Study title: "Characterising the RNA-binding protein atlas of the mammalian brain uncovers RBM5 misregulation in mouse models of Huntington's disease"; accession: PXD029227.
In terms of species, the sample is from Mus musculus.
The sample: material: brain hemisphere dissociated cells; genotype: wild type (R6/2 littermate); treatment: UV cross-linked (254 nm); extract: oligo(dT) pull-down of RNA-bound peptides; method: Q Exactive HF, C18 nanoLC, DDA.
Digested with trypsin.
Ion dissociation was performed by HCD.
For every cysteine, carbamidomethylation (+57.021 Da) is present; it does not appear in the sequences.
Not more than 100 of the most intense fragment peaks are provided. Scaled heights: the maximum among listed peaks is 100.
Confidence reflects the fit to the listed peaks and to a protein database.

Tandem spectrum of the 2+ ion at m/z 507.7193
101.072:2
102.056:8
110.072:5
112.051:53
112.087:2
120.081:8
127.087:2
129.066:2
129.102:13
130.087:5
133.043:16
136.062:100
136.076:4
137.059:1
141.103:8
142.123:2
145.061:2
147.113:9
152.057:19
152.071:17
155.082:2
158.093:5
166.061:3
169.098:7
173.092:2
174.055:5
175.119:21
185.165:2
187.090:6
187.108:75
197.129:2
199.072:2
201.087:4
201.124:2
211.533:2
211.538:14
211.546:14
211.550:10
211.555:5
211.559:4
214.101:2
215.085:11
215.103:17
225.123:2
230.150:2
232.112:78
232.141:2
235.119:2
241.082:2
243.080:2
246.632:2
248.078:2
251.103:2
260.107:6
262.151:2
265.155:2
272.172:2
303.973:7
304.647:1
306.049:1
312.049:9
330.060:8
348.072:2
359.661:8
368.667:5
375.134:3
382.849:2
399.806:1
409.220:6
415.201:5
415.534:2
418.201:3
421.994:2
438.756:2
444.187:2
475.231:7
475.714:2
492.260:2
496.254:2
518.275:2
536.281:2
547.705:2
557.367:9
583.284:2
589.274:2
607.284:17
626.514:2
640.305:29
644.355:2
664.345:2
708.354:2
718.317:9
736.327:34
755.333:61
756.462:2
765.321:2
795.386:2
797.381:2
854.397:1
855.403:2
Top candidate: CVDGSSSFR
Conf.: 0.99
Calculated mass: 1013.4236 Da
Explained intensity: 27%
Backbone bonds with an ion: 7 of 8
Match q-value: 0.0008
Organism: Mus musculus
Order taken from the database: S7-F8
Assigned peaks: 112.09 immonium R-NH3 | 120.08 immonium F | 133.04 a1+ | 158.09 y1-NH3+ | 175.12 y1+ | 232.11 a2+ | 260.11 b2+ | 375.13 b3+ | 409.22 y3+ | 496.25 y4+ | 583.28 y5+ | 640.31 y6+ | 755.33 y7+ | 854.40 y8+